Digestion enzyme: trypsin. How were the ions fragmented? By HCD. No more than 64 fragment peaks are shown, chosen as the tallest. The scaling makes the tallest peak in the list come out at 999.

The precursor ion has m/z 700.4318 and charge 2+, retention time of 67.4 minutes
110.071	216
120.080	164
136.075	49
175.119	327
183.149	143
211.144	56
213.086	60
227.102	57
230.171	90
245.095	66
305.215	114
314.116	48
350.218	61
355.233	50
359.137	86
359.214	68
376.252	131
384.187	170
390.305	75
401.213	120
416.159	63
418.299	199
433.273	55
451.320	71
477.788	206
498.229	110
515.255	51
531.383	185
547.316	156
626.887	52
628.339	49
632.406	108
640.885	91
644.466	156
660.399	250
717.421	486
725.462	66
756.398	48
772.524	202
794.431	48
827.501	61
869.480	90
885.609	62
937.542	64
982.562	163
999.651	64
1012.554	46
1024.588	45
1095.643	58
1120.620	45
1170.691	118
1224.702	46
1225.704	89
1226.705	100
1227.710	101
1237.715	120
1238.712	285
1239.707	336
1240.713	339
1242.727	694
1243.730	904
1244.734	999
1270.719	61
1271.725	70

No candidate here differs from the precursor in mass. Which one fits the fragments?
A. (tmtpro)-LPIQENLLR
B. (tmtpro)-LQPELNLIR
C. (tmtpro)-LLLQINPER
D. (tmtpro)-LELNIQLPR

C ((tmtpro)-LLLQINPER). Matched b and y ions: 3 for A, 3 for B, 13 for C and 3 for D.

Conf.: 99%
Identified fragments:
y1	175.119
tag ion	305.215
internal-LLQ	355.233
y3-NH3	384.187
a1	390.305
y3	401.213
b1	418.299
y4-NH3	498.229
y4	515.255
b2	531.383
y5	628.339
b3	644.466
y6	756.398
b4	772.524
y7	869.480
b5	885.609
y8	982.562
b6	999.651